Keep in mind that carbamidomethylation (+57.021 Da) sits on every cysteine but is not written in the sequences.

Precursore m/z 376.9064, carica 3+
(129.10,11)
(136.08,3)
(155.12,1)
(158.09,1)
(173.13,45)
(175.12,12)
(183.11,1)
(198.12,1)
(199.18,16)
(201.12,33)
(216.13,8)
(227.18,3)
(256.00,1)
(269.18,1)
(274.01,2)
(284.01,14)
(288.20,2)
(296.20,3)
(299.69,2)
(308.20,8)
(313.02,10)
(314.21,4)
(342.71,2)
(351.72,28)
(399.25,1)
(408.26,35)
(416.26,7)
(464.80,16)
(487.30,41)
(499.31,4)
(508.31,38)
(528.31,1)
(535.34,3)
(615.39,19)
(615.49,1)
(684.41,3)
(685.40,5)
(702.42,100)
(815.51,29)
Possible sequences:
  ISLISKAQIR [99%]
Formula: C50H93N15O14 | Calculated mass: 1127.7026 Da | Precursor error: -4.7 ppm | Cleavages seen: 9 of 9 | Stretches of unproven order: none
Ions assigned:
(129.10,11) "?"
(136.08,3) "?"
(155.12,1) "?"
(158.09,1) "y1-17"
(173.13,45) "a2"
(175.12,12) "y1"
(183.11,1) "b2-18"
(198.12,1) "SK-18 internal"
(199.18,16) "LI-28 internal"
(201.12,33) "b2"
(216.13,8) "SK internal"
(227.18,3) "LI internal"
(256.00,1) "?"
(269.18,1) "?"
(274.01,2) "?"
(284.01,14) "?"
(288.20,2) "y2"
(296.20,3) "b3-18"
(299.69,2) "y5-17^2"
(308.20,8) "y5^2"
(313.02,10) "?"
(314.21,4) "b3"
(342.71,2) "y6-18^2"
(351.72,28) "y6^2"
(399.25,1) "y7-18^2"
(408.26,35) "y7^2"
(416.26,7) "y3"
(464.80,16) "y8^2"
(487.30,41) "y4"
(499.31,4) "y9-18^2"
(508.31,38) "y9^2"
(528.31,1) "?"
(535.34,3) "?"
(615.39,19) "y5"
(615.49,1) "?"
(684.41,3) "y6-18"
(685.40,5) "y6-17"
(702.42,100) "y6"
(815.51,29) "y7"

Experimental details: The sample was sourced from Homo sapiens. Proteins were proteolysed with trypsin. Fragmentation technique: HCD.